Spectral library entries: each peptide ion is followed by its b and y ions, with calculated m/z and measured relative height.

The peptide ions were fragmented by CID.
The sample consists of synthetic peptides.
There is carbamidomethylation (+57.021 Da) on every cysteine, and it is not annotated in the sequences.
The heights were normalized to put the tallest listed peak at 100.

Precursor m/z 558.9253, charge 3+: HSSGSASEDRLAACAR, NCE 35
175.119	1	y1
185.079	1	b4(2+)
225.098	10	b2
228.596	1	b5(2+)
239.116	1	y4(2+)
246.156	3	y2
264.114	1	b6(2+)
274.634	1	y5(2+)
307.630	1	b7(2+)
312.130	1	b3
331.176	1	y6(2+)
369.152	1	b4
372.151	1	b8(2+)
406.187	1	y3
409.227	23	y7(2+)
429.665	1	b9(2+)
456.184	1	b5
466.740	46	y8(2+)
477.224	2	y4
507.715	1	b10(2+)
527.221	1	b6
531.261	2	y9(2+)
548.261	4	y5
564.257	1	b11(2+)
574.777	1	y10(2+)
599.776	1	b12(2+)
610.296	2	y11(2+)
614.253	1	b7
635.295	1	b13(2+)
653.812	3	y12(2+)
661.345	4	y6
682.323	25	y13(2+)
715.310	2	b14(2+)
725.839	62	y14(2+)
743.295	5	b8
750.828	3	b15(2+)
769.355	100	y15(2+)
817.446	1	y7
858.322	4	b9
932.473	1	y8
1198.545	1	b12
1363.638	1	y13

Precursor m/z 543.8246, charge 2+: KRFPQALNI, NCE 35
246.145	32	y2
265.166	1	b4(2+)
285.203	13	b2
329.195	3	b5(2+)
359.229	5	y3
364.714	11	b6(2+)
421.256	68	b7(2+)
430.266	9	y4
432.272	13	b3
478.277	97	b8(2+)
529.325	6	b4
558.325	1	y5
655.377	15	y6
657.383	38	b5
728.420	35	b6
802.446	18	y7
841.504	100	b7
955.547	4	b8
958.547	12	y8

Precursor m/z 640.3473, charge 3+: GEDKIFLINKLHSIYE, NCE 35
187.071	1	b2
272.142	1	b5(2+)
302.098	2	b3
311.124	27	y2
324.653	1	y5(2+)
381.195	1	y6(2+)
402.219	2	b7(2+)
424.208	1	y3
430.193	3	b4
445.243	2	y7(2+)
458.761	1	b8(2+)
502.264	5	y8(2+)
511.240	3	y4
543.277	8	b5
558.806	3	y9(2+)
579.830	3	b10(2+)
615.348	6	y10(2+)
648.299	6	y5
688.882	5	y11(2+)
690.346	9	b6
704.901	25	b12(2+)
745.424	7	y12(2+)
748.417	12	b13(2+)
761.383	4	y6
803.430	20	b7
804.959	37	b14(2+)
809.472	4	y13(2+)
866.985	6	y14(2+)
886.491	100	b15(2+)
889.478	4	y7
916.514	14	b8
931.507	1	y15(2+)
1003.521	6	y8
1030.557	3	b9
1116.605	1	y9
1158.652	1	b10
1229.689	1	y10
1271.736	1	b11
1376.757	1	y11

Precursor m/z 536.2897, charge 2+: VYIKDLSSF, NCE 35
166.086	10	y1
253.118	14	y2
263.139	39	b2
310.176	2	b5(2+)
340.150	6	y3
348.682	1	y6(2+)
366.718	1	b6(2+)
376.223	8	b3
405.224	2	y7(2+)
410.234	1	b7(2+)
453.234	3	y4
453.750	6	b8(2+)
486.755	4	y8(2+)
504.318	5	b4
568.261	3	y5
619.345	2	b5
696.356	28	y6
732.429	17	b6
809.440	100	y7
819.461	21	b7
906.493	20	b8
972.504	6	y8